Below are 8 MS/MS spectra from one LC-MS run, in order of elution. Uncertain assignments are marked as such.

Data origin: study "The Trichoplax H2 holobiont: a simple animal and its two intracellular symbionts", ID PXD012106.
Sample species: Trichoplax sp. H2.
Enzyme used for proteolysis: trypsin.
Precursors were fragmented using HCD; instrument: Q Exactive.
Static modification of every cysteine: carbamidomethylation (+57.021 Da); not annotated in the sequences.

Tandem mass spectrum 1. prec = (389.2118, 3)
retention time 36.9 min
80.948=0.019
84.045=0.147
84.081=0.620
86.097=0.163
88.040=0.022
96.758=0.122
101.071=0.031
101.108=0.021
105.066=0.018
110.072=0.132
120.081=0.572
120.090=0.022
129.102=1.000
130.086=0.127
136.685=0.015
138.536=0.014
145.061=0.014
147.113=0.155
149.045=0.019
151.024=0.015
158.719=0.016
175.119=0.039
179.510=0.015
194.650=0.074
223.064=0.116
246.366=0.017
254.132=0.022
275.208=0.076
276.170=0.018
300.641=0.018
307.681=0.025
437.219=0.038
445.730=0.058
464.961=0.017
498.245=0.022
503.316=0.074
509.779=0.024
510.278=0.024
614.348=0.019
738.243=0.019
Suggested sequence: FKDGSQDLKK
Assignment confidence: high
Other possibilities: nothing close
Modified residues: none | Error: -0.3 ppm
Assignments: 84.05 = Imm-Q-NH3 | 84.08 = Imm-K-NH3 | 86.10 = Imm-L/I | 88.04 = Imm-D | 101.07 = Imm-Q | 101.11 = Imm-K | 120.08 = Imm-F | 129.10 = y1-H2O | 130.09 = y1-NH3 | 147.11 = y1 | 194.65 = y3^2 | 275.21 = y2 | 276.17 = b2 | 307.68 = y5-NH3^2 | 437.22 = y8-NH3^2 | 445.73 = y8^2 | 503.32 = y4 | 509.78 = y9^2 | 510.28 = y9^2 iso1 | 614.35 = y5-NH3

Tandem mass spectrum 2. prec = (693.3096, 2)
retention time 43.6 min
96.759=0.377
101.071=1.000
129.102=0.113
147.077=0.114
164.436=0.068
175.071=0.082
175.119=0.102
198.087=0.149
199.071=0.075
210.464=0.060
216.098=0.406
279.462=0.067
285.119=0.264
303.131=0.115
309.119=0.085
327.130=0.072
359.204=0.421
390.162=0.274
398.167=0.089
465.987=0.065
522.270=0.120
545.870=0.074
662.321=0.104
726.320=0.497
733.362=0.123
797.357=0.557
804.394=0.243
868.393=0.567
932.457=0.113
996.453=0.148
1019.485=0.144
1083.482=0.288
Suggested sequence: no confident match

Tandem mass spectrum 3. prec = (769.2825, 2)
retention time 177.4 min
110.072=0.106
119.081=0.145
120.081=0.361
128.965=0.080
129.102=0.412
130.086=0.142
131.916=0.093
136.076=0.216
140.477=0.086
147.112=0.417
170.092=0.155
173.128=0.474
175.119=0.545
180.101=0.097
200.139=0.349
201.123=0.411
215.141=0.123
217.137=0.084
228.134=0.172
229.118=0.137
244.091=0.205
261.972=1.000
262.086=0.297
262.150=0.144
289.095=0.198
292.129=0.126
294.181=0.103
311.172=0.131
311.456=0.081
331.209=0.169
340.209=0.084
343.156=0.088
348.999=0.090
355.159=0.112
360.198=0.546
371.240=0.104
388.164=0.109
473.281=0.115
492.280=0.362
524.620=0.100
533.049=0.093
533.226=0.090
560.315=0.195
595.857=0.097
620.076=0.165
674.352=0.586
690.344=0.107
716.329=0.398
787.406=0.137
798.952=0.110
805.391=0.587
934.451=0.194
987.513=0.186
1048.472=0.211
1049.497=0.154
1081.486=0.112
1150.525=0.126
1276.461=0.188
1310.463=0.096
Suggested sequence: no peptide assigned

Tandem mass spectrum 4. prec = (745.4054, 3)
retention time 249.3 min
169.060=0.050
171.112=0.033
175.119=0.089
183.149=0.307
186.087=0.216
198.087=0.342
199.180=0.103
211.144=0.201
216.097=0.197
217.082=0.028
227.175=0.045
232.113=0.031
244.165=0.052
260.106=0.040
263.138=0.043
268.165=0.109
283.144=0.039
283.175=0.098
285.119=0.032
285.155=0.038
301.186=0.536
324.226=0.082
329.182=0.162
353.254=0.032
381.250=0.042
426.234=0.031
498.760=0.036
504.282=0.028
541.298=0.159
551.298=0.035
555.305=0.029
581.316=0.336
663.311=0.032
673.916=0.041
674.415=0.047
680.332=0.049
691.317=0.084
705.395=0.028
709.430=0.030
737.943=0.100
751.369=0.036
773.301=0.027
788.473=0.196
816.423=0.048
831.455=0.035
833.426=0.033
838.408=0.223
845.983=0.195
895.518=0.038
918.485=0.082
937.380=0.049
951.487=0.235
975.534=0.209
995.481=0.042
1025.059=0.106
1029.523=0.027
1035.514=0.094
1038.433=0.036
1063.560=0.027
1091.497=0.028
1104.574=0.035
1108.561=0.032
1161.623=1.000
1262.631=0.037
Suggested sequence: unknown

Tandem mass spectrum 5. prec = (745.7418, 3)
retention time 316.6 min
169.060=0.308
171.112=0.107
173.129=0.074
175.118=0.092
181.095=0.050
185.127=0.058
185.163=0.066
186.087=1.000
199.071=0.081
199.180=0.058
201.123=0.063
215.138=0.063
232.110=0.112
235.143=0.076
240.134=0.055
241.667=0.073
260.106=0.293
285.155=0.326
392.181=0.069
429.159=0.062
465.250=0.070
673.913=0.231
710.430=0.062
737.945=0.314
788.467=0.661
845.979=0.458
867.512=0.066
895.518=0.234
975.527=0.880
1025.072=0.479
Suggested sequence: no peptide assigned

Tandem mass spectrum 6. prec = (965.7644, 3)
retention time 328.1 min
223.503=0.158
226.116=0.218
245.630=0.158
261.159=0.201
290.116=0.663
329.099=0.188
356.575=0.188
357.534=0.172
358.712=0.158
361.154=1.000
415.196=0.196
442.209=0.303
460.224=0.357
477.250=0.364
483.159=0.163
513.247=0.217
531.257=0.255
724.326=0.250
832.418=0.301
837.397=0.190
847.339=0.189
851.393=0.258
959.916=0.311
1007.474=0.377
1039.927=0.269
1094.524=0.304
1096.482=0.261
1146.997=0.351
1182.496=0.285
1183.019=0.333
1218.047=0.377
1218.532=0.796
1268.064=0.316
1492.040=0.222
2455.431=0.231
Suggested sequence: unknown
Some peaks fit a peptide that may have been co-isolated: TGMAVAATLCINDEGDMHGVSTADCAVK (3+), giving 290.12 = b3 | 361.15 = b4 | 460.22 = b5 | 477.25 = y4 | 531.26 = b6 | 851.39 = y8

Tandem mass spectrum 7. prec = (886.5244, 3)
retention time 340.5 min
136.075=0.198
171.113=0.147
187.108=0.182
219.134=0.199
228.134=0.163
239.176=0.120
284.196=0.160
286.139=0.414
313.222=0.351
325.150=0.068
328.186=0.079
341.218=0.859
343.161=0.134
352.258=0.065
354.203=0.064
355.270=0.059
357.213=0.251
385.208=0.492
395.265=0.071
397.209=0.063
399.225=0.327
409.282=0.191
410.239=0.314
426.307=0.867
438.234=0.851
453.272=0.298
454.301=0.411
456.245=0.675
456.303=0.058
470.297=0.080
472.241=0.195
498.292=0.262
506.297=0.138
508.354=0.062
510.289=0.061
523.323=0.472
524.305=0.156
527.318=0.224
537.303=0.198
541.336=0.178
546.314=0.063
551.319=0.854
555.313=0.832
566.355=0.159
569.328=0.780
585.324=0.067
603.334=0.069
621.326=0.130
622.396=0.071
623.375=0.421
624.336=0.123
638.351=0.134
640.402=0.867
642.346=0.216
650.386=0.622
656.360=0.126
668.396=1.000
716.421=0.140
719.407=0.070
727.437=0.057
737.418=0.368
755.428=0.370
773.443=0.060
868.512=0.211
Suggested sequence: INLDKIKPNRPRPRWNVTVVNK
Assignment confidence: low
Other possibilities: nothing close
Assignments: 228.13 = b2 | 313.22 = a3 | 341.22 = b3 | 343.16 = NLD internal | 357.21 = LDK internal | 438.23 = b4-H2O | 453.27 = b8-NH3^2 | 456.25 = b4 | 470.30 = LDKI internal | 524.31 = NRPR internal | 773.44 = y7

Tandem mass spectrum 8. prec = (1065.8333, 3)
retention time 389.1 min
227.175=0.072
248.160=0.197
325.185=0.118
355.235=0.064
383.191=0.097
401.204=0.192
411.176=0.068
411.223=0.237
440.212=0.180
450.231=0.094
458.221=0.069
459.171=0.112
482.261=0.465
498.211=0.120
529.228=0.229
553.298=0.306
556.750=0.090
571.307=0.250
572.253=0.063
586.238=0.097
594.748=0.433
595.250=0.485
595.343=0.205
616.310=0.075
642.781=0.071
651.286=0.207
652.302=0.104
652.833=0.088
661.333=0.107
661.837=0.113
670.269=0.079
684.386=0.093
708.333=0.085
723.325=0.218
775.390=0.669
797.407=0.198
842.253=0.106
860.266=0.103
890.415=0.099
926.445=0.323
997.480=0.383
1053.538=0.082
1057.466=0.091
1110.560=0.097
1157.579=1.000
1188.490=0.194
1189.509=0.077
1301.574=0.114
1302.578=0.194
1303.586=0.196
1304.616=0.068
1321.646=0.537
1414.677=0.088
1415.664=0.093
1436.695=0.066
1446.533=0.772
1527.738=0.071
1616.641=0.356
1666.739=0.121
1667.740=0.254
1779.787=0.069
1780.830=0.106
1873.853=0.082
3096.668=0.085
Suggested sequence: no confident match